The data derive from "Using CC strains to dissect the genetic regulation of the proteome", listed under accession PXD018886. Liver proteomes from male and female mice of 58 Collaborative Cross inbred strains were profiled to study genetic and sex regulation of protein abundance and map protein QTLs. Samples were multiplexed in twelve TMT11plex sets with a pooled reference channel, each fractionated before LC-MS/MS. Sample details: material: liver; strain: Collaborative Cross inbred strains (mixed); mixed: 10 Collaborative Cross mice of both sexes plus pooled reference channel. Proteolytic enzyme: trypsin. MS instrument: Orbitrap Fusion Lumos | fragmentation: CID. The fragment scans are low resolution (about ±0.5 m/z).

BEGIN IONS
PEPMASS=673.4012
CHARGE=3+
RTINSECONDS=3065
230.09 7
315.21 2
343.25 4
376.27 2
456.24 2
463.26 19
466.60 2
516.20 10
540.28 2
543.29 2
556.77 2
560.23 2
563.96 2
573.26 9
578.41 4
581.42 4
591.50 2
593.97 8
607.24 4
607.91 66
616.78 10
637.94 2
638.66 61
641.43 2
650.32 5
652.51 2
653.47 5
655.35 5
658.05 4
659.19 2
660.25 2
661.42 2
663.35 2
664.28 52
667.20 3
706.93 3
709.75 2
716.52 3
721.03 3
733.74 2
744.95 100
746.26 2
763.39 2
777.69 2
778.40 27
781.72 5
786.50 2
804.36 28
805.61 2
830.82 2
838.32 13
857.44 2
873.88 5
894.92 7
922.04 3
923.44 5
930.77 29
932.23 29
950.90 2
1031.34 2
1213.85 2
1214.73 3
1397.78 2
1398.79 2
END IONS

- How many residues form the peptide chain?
  Its length is 11 residues.

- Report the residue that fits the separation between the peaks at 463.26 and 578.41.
  A difference of 115.15 is observed; it matches aspartate (D), residue mass 115.03.

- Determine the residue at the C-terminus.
  Lysine, i.e. K.

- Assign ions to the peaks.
  376.27: y1 +K(tmt), 463.26: y2 +S, 578.41: y3 +D, 804.36: y5 +PE, 581.42: y6 2+ +K(tmt), 838.32: y10 2+, 343.25: b1 +(tmt)-I, 456.24: b2 +L, 857.44: b5 +SQW, 1214.73: b6 +K(tmt), 607.91: b6 2+, 721.03: b8 2+ +PE, 778.40: b9 2+ +D, 573.26: y6-NH3 2+, 653.47: b4-H2O, 315.21: a1

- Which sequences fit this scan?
  (tmt)-ILSQWK(tmt)PEDSK(tmt) (almost certain, 99%)

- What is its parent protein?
  Kynurenine/alpha-aminoadipate aminotransferase, mitochondrial (Aadat, Q9WVM8), residues 174 to 184.